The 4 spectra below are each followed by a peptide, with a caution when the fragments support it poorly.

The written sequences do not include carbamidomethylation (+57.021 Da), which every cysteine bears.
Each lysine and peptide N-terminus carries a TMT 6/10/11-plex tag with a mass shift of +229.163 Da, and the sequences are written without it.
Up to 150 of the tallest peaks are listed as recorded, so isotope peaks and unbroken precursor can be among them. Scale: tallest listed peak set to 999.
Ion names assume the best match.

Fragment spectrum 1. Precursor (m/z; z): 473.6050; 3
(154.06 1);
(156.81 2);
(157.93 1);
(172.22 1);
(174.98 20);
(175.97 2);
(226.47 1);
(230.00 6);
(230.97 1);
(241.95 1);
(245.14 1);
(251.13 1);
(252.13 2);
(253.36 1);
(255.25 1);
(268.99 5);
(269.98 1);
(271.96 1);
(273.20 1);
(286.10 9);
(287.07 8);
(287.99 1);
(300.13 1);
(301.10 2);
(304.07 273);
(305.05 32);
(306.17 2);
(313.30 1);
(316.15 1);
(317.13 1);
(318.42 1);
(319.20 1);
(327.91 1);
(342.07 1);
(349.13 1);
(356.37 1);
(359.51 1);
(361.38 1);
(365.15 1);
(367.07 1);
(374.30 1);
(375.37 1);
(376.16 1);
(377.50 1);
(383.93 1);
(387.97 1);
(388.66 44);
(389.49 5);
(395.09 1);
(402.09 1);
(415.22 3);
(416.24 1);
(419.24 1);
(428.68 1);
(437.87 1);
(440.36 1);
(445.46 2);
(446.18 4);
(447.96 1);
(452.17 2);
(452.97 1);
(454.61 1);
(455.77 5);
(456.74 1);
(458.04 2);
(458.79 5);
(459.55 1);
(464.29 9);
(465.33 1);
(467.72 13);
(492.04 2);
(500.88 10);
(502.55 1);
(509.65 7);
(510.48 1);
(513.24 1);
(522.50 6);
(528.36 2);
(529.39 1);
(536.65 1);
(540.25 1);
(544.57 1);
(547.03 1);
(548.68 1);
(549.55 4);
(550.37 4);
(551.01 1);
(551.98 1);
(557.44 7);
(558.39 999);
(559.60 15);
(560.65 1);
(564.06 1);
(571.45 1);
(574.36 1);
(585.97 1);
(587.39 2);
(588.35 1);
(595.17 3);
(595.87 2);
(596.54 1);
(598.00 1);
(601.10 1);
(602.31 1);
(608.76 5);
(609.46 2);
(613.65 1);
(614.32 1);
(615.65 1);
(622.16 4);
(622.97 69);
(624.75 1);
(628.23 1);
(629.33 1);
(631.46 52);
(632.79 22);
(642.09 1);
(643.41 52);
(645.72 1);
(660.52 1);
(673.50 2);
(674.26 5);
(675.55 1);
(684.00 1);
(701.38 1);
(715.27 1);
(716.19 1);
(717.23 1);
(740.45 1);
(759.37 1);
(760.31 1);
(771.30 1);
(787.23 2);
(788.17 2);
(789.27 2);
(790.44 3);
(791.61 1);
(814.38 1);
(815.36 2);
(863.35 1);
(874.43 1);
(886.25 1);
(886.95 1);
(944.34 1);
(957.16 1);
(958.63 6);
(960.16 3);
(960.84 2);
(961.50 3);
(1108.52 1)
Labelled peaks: nothing assigned
Possible peptides: no reliable match
Precursor neutral mass: 1417.793 Da

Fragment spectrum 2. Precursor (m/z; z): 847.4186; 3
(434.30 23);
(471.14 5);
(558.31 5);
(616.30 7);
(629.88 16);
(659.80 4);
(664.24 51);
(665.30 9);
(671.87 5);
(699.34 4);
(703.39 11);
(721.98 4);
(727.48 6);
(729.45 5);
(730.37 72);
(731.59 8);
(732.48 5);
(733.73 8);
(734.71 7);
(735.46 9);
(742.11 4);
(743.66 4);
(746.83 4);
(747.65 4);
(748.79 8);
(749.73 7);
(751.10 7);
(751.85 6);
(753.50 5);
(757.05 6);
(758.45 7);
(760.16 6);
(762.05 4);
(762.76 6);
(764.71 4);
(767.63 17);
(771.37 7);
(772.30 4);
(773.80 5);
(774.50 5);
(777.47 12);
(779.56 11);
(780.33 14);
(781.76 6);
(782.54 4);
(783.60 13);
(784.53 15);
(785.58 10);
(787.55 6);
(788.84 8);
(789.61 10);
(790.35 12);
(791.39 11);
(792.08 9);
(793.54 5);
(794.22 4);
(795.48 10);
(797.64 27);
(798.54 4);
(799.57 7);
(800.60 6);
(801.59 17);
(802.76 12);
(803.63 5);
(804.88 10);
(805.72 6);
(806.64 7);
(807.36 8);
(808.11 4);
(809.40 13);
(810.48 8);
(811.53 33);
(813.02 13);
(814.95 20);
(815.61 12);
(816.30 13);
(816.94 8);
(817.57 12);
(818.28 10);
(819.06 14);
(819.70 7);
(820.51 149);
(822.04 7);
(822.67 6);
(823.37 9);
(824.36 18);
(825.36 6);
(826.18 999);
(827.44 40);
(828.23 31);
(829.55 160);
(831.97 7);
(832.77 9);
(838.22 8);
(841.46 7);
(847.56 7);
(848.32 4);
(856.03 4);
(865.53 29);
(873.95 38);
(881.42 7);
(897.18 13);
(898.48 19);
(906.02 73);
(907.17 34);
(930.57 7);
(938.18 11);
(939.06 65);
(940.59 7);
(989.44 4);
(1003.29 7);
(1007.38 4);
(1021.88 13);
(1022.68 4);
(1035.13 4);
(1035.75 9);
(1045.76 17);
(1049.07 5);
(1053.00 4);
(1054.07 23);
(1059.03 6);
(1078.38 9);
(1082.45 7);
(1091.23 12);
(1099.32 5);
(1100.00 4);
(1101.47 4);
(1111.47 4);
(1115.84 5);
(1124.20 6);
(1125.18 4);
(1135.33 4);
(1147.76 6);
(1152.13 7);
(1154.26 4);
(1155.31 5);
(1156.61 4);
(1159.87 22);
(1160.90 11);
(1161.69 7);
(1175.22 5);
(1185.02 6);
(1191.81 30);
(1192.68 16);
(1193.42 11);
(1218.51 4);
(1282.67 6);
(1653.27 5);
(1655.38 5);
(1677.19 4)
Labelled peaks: nothing assigned
Possible peptides: unknown
Precursor neutral mass: 2539.234 Da

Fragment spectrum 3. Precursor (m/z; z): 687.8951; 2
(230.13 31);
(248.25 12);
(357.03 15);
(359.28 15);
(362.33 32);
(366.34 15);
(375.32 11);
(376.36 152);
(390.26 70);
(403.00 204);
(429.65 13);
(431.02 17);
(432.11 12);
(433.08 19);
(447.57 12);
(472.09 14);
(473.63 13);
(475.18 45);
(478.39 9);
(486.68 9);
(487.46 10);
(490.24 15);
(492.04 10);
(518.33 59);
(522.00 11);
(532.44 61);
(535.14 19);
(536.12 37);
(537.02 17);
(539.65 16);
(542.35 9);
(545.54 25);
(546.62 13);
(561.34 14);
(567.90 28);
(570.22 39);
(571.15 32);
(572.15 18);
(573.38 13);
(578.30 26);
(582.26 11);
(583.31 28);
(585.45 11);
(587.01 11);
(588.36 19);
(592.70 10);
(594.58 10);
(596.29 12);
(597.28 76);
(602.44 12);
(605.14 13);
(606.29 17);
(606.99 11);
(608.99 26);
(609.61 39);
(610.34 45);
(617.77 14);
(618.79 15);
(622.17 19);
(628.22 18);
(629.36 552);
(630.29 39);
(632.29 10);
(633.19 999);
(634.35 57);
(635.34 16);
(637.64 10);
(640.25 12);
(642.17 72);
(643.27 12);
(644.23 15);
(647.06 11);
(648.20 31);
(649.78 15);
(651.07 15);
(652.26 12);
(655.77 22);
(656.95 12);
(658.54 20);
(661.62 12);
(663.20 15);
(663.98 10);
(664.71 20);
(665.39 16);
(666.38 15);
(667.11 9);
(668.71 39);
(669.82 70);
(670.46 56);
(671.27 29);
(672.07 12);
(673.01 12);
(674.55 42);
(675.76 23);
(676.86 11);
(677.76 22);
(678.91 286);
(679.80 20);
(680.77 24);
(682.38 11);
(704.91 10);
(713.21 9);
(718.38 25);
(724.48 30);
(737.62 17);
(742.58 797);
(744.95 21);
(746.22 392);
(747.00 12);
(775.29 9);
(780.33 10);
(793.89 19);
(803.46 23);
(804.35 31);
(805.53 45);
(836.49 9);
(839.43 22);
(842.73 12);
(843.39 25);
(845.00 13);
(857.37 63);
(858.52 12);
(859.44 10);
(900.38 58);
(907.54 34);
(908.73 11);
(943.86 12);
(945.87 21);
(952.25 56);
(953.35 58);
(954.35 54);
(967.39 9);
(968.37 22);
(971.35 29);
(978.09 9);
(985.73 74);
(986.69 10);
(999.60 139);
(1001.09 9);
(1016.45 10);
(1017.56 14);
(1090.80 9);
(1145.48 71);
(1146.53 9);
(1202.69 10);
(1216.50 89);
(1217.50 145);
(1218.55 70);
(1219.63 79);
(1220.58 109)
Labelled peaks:
376.36	y1+
532.44	y3+
629.36	y4+
742.58	y5+
985.73	y7+
390.26	b1+
518.33	b2+
633.19	b3+
746.22	b4+
843.39	b5+
900.38	b6+
999.60	b7+
362.33	a1+
678.91	precursor-H2O++
630.29	y4+ iso1
634.35	b3+ iso1
986.69	y7+ iso1
Possible peptides: {"CQDLPGVK": "99%"}
Theoretical neutral mass: 1373.7743 Da
Share of listed intensity explained: 53%
Bonds covered: 7 of 7
Taxon: Saccharomyces cerevisiae
Precursor neutral mass: 1373.776 Da

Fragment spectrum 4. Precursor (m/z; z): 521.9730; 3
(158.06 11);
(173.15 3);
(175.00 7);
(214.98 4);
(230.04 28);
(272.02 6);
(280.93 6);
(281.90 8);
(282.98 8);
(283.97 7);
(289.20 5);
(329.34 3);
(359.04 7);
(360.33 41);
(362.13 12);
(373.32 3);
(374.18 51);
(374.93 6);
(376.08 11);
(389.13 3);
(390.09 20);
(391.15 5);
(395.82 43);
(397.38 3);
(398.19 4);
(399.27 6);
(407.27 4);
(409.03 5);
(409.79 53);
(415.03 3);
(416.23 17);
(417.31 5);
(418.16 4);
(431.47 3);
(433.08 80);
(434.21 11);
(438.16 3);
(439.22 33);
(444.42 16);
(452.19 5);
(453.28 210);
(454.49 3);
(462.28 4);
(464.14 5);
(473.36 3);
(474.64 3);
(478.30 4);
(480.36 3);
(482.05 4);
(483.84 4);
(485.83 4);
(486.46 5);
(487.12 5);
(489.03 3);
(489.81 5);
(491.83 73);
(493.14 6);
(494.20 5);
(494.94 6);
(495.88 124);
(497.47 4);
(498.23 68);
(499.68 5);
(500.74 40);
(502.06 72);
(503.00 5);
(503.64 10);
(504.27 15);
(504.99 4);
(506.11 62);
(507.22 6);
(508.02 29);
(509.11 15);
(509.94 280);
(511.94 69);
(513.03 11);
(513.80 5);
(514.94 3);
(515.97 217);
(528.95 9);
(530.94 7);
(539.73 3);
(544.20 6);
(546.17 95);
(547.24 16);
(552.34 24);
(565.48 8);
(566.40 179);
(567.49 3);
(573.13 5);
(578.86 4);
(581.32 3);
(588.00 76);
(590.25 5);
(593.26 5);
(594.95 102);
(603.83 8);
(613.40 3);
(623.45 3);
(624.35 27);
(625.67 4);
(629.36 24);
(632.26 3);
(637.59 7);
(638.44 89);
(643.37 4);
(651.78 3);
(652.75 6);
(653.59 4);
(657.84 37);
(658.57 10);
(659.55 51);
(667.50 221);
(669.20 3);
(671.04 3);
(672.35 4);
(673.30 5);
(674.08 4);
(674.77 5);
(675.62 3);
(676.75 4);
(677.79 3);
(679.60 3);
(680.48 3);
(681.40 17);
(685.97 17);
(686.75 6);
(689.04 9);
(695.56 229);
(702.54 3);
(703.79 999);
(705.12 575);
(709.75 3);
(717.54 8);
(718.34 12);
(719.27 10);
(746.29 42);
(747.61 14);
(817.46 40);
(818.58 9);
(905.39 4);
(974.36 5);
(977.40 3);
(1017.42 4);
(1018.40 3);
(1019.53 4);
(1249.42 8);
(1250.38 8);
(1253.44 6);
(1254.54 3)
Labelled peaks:
433.08	y5+
546.17	y6+
746.29	y8+
817.46	y9+
588.00	y10++
390.09	b1+
453.28	b4++
509.94	b5++
566.40	b6++
594.95	b7++
638.44	b8++
695.56	b10++
500.74	b5-H2O++
629.36	b8-H2O++
657.84	b9-H2O++
515.97	precursor-H2O+++
391.15	b1+ iso1
434.21	y5+ iso1
547.24	y6+ iso1
818.58	y9+ iso1
Possible peptides: {"CKASIIGSGGR": "99%"}
Theoretical neutral mass: 1562.8968 Da
Share of listed intensity explained: 35%
Bonds covered: 9 of 10
Taxon: Saccharomyces cerevisiae
Precursor neutral mass: 1562.897 Da

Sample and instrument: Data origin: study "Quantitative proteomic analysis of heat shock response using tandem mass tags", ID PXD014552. Taxon: Saccharomyces cerevisiae. Yeast proteome changes during the heat shock response were quantified with TMT 2-plex labelling to assess the precision of peptide-level quantitation using multinotch MS3. Each labelled mix combines two conditions, was fractionated by basic-pH reversed-phase chromatography, and was analysed as a series of fractions; three such experiments were run. Low-resolution MS/MS; allow 0.5 m/z on fragment masses.